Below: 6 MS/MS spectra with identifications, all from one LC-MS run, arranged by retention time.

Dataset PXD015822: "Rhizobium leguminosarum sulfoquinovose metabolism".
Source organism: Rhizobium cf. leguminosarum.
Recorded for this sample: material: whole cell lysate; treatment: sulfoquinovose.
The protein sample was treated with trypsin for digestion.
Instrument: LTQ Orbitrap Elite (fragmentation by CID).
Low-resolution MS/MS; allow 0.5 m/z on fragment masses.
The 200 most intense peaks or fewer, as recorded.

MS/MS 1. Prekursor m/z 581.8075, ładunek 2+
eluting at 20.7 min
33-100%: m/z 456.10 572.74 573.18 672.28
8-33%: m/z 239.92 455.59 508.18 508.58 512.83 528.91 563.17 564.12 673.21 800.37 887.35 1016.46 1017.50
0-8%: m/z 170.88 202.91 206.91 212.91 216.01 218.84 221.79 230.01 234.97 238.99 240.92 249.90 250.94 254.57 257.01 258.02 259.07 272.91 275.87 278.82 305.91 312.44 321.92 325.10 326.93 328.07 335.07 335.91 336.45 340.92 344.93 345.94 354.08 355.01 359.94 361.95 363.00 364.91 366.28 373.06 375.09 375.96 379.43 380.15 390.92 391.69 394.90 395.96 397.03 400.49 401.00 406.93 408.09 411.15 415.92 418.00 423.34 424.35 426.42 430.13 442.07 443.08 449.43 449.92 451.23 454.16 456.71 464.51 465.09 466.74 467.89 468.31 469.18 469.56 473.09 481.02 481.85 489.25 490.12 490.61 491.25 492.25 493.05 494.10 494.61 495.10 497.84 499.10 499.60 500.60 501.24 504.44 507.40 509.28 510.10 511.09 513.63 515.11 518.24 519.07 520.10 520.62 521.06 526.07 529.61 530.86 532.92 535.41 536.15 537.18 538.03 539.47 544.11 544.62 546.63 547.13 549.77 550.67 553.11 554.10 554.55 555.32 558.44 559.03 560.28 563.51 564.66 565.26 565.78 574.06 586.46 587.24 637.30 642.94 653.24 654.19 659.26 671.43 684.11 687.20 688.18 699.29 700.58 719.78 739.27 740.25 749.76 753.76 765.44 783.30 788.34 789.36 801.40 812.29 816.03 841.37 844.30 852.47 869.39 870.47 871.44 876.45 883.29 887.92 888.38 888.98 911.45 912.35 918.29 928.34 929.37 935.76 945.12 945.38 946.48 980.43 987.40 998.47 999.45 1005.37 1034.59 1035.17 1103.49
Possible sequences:
1) FSQKPAEVEK (firm, 99%)
Theoretical neutral mass: 1161.6030 Da
Share of listed intensity explained: 37%
Peak annotations:
- 375.09: y3
- 672.28: y6
- 800.37: y7
- 508.18: y9(2+)
- 234.97: b2
- 363.00: b3
- 491.25: b4
- 788.34: b7
- 887.35: b8
- 1016.46: b9
- 911.45: y8-NH3
- 455.59: y8-H2O(2+)
- 473.09: b4-H2O
- 869.39: b8-H2O
- 335.07: a3
- 572.74: precursor-H2O(2+)
- 673.21: y6+i
- 801.40: y7+i
- 870.47: b8-H2O+i
- 912.35: y8-NH3+i
- 1017.50: b9+i

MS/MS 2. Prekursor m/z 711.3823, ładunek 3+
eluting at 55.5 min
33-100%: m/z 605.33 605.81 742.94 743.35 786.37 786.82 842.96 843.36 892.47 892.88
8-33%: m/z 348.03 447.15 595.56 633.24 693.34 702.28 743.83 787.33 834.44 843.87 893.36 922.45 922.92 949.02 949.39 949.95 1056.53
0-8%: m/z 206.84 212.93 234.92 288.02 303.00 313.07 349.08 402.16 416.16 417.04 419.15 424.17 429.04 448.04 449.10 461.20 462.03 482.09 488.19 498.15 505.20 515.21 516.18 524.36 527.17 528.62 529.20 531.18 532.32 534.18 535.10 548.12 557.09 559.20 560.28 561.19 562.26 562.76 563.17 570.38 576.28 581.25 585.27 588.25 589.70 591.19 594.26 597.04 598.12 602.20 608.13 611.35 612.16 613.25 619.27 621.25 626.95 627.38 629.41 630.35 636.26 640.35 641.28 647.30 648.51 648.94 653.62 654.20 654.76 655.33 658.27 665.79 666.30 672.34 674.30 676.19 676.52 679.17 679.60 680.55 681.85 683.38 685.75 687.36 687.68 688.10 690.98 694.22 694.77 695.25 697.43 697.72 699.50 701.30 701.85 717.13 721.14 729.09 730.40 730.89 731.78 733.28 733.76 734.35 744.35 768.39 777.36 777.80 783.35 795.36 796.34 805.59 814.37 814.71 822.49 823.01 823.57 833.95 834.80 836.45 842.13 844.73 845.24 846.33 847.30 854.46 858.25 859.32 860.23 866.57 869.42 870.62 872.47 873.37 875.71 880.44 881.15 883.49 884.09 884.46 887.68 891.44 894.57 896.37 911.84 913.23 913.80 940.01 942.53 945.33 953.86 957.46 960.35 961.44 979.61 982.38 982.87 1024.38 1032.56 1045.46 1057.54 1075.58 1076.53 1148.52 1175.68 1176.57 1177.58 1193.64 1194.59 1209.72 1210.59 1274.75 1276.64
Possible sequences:
1) AYIVLSPGHHPSEALAAEIR selected as M+1 (firm, 99%)
Theoretical neutral mass: 2130.1222 Da
Share of listed intensity explained: 30%
Peak annotations:
- 288.02: y2
- 488.19: y4
- 559.20: y5
- 672.34: y6
- 743.35: y7
- 1056.53: y10
- 1193.64: y11
- 742.94: y14(2+)
- 786.37: y15(2+)
- 843.36: y16(2+)
- 892.88: y17(2+)
- 595.56: y17(3+)
- 949.02: y18(2+)
- 633.24: y18(3+)
- 348.03: b3
- 447.15: b4
- 560.28: b5
- 647.30: b6
- 1075.58: b10
- 922.92: b18(2+)
- 448.04: b4+i
- 561.19: b5+i
- 1057.54: y10+i
- 1076.53: b10+i
- 1194.59: y11+i

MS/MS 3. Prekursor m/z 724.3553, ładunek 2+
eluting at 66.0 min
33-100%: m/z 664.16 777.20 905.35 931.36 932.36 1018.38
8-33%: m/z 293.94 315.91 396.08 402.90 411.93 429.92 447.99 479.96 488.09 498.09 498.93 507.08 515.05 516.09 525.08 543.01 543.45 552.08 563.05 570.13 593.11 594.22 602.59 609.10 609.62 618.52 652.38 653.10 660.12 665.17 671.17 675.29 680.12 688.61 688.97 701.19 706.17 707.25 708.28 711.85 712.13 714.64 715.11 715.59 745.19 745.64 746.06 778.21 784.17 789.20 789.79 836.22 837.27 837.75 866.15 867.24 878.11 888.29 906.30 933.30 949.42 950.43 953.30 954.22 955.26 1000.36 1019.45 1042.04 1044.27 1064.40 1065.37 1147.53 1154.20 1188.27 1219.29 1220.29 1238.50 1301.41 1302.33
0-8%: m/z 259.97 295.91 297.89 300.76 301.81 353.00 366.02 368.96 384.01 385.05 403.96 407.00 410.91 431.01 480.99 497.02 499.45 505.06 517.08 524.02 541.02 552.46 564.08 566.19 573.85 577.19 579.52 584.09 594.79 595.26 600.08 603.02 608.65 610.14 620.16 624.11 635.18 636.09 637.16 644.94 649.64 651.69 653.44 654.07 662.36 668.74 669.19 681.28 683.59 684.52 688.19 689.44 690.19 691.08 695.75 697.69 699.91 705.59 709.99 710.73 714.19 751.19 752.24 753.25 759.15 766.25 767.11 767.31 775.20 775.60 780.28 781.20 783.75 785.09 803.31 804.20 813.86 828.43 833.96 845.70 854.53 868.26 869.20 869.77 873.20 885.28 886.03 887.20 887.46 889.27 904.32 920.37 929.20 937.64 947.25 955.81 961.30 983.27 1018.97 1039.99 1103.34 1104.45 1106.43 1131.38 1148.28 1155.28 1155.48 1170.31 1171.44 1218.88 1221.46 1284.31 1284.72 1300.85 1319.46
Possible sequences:
1) GAGN(+0.98)EIQLTDGMLK (good, 95%)
Theoretical neutral mass: 1446.7024 Da
Share of listed intensity explained: 32%
Peak annotations:
- 259.97: y2
- 447.99: y4
- 563.05: y5
- 664.16: y6
- 777.20: y7
- 905.35: y8
- 1018.38: y9
- 1147.53: y10
- 1319.46: y12
- 660.12: y12(2+)
- 429.92: b5
- 543.01: b6
- 671.17: b7
- 784.17: b8
- 885.28: b9
- 1188.27: b12
- 1301.41: b13
- 888.29: y8-NH3
- 411.93: b5-H2O
- 525.08: b6-H2O
- 653.10: b7-H2O
- 766.25: b8-H2O
- 867.24: b9-H2O
- 983.27: b10-NH3
- 1170.31: b12-H2O
- 515.05: a6
- 1000.36: b10 or y9-H2O
- 715.11: precursor-H2O(2+)
- 564.08: y5+i
- 665.17: y6+i
- 778.21: y7+i
- 785.09: b8+i
- 889.27: y8-NH3+i
- 906.30: y8+i
- 1171.44: b12-H2O+i
- 1302.33: b13+i

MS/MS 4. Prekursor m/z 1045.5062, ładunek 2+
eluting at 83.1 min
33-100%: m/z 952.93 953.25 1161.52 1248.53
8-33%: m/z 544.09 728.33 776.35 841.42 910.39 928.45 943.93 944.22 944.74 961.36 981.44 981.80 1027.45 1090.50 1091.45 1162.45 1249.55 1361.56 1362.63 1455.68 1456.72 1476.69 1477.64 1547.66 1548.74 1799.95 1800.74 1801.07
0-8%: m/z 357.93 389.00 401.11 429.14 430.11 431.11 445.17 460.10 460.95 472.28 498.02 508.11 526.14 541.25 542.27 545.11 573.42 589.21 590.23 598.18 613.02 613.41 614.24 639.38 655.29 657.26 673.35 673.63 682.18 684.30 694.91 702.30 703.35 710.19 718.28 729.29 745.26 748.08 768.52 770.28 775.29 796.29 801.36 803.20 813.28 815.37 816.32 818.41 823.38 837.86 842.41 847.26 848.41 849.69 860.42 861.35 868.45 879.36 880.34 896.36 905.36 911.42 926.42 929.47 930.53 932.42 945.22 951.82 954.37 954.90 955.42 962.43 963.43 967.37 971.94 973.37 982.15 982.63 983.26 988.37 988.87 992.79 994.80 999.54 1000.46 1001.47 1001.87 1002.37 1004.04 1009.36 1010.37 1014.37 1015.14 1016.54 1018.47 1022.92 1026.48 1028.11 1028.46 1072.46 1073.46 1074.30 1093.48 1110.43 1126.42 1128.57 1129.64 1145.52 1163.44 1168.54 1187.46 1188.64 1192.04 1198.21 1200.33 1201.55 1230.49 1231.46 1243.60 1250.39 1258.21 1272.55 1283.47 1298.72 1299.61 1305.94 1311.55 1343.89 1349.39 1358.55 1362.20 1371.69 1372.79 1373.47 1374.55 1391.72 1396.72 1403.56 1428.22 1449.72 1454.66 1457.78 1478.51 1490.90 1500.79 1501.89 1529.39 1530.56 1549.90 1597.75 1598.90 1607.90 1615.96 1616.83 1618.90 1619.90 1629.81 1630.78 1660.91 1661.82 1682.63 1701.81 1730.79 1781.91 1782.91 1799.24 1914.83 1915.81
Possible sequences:
1) IAPFIADLSAENEEEAVDR selected as M+1 (firm, 99%)
Theoretical neutral mass: 2088.0011 Da
Share of listed intensity explained: 46%
Peak annotations:
- 589.21: y5
- 718.28: y6
- 961.36: y8
- 1090.50: y9
- 1161.52: y10
- 1248.53: y11
- 1361.56: y12
- 1476.69: y13
- 1547.66: y14
- 953.25: y17(2+)
- 542.27: b5
- 613.41: b6
- 728.33: b7
- 841.42: b8
- 928.45: b9
- 999.54: b10
- 1128.57: b11
- 1371.69: b13
- 1500.79: b14
- 1629.81: b15
- 1799.95: b17
- 1914.83: b18
- 1072.46: y9-H2O
- 1230.49: y11-H2O
- 943.93: y17-H2O(2+)
- 823.38: b8-H2O
- 910.39: b9-H2O
- 981.44: b10-H2O
- 1781.91: b17-H2O
- 729.29: b7+i
- 842.41: b8+i
- 911.42: b9-H2O+i
- 929.47: b9+i
- 962.43: y8+i
- 1091.45: y9+i
- 1129.64: b11+i
- 1162.45: y10+i
- 1249.55: y11+i
- 1372.79: b13+i
- 1477.64: y13+i
- 1501.89: b14+i
- 1548.74: y14+i
- 1630.78: b15+i
- 1915.81: b18+i

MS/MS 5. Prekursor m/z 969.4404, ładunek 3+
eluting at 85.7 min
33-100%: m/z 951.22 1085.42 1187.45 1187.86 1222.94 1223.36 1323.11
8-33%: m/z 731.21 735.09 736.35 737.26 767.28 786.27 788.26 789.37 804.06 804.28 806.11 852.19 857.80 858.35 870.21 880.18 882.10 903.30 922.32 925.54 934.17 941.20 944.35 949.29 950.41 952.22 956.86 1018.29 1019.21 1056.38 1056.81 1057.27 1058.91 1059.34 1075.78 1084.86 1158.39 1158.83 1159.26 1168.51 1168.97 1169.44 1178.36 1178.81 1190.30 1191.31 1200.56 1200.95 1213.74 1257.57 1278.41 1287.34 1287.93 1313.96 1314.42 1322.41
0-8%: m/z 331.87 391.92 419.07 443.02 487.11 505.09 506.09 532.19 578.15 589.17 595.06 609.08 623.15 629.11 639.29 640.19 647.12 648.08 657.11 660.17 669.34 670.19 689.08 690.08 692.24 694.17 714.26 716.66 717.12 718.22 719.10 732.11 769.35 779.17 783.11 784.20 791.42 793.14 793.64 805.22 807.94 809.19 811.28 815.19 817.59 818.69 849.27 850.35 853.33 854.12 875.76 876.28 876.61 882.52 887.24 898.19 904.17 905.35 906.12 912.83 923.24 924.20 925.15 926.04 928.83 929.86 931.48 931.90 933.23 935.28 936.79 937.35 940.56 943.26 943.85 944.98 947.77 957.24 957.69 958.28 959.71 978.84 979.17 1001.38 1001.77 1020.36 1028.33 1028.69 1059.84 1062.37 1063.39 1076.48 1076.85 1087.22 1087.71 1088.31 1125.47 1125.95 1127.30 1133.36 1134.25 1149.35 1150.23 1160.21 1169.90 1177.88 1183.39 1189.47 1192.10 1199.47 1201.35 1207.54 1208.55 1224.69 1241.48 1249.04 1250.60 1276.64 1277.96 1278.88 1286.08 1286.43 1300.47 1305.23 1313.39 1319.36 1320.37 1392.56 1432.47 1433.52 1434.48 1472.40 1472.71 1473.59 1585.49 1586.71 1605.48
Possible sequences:
1) LFAEAGFGGVIHTGDLEGDDDGPELGC(+57.02)R selected as M+2 (firm, 99%)
Theoretical neutral mass: 2903.3032 Da
Share of listed intensity explained: 35%
Peak annotations:
- 505.09: y4
- 731.21: y6
- 788.26: y7
- 903.30: y8
- 1018.29: y9
- 1133.36: y10
- 1190.30: y11
- 1319.36: y12
- 1432.47: y13
- 922.32: y17(2+)
- 1056.81: y20(2+)
- 1085.42: y21(2+)
- 1158.83: y22(2+)
- 1187.45: y23(2+)
- 1222.94: y24(2+)
- 1287.34: y25(2+)
- 1322.41: y26(2+)
- 882.10: y26(3+)
- 532.19: b5
- 589.17: b6
- 736.35: b7
- 949.29: b10
- 1062.37: b11
- 1199.47: b12
- 1472.71: b15
- 857.80: b17(2+)
- 944.35: b19(2+)
- 1059.34: b21(2+)
- 1200.95: b24(2+)
- 1257.57: b25(2+)
- 732.11: y6+i
- 789.37: y7+i
- 904.17: y8+i
- 1019.21: y9+i
- 1063.39: b11+i
- 1134.25: y10+i
- 1191.31: y11+i
- 1320.37: y12+i
- 1433.52: y13+i
- 1473.59: b15+i

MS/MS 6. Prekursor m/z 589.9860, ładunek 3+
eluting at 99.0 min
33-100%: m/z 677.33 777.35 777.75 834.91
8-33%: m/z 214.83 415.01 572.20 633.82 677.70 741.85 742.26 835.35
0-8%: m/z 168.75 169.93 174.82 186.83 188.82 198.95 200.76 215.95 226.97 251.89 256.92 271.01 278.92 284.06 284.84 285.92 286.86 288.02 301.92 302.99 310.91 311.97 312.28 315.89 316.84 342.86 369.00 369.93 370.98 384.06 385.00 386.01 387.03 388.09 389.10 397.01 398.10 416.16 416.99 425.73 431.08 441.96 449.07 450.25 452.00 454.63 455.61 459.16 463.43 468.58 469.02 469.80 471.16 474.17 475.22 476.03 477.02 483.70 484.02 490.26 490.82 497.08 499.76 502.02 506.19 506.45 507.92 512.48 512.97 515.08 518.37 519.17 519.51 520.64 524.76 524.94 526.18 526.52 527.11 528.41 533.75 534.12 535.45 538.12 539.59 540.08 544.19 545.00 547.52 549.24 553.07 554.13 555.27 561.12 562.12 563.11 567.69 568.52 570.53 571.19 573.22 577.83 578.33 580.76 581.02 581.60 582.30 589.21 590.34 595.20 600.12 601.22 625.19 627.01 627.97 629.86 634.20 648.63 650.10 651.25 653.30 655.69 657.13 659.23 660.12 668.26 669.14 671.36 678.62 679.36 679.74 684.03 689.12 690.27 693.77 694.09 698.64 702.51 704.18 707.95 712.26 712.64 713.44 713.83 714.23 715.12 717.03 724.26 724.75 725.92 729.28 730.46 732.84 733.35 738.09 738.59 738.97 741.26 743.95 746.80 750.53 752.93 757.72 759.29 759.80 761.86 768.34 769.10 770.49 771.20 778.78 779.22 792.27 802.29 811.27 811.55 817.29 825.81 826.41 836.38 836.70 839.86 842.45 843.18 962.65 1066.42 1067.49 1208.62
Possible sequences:
1) VN(+0.98)AESSISHLEALLGVK (firm, 98%)
Theoretical neutral mass: 1766.9414 Da
Share of listed intensity explained: 38%
Peak annotations:
- 729.28: y7
- 490.26: y9(2+)
- 533.75: y10(2+)
- 633.82: y12(2+)
- 677.70: y13(2+)
- 741.85: y14(2+)
- 777.35: y15(2+)
- 834.91: y16(2+)
- 214.83: b2
- 415.01: b4
- 571.19: b6-H2O
- 572.20: b6-NH3
- 573.22: b6-NH3+i
- 730.46: y7+i